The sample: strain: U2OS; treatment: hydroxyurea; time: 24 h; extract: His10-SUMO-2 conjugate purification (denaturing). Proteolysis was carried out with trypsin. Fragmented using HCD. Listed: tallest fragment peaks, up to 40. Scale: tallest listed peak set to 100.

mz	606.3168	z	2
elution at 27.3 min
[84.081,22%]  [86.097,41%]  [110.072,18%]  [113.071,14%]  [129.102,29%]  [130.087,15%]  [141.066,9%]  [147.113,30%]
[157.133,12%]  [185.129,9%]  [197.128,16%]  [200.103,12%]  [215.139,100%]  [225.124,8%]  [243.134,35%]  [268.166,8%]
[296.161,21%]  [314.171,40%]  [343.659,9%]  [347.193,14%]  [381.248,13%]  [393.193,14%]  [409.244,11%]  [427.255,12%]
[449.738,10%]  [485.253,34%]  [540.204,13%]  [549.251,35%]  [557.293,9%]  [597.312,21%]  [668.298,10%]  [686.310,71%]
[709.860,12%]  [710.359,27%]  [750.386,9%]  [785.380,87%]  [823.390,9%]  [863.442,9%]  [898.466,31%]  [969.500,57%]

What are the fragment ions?
* 147.113 = y(1) +K
* 347.193 = y(3) +AE
* 549.251 = y(5) +SD
* 686.310 = y(6) +H
* 343.659 = y(6)++
* 785.380 = y(7) +V
* 393.193 = y(7)++
* 898.466 = y(8) +I
* 449.738 = y(8)++
* 969.500 = y(9) +A
* 485.253 = y(9)++
* 243.134 = b(2) +EI
* 314.171 = b(3) +A
* 427.255 = b(4) +I
* 129.102 = y(1)-H2O
* 130.087 = y(1)-NH3
* 668.298 = y(6)-H2O
* 225.124 = b(2)-H2O
* 296.161 = b(3)-H2O
* 409.244 = b(4)-H2O
* 215.139 = a(2)
* 597.312 = p-H2O++
* 157.133 = IA-CO internal
* 185.129 = IA internal
* 84.081 = imm. K-NH3
* 86.097 = imm. L/I
* 110.072 = imm. H

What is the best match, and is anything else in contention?
* EIAIVHSDAEK (firm)

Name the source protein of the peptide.
Pinin (PNN, Q9H307), residues 341 to 351.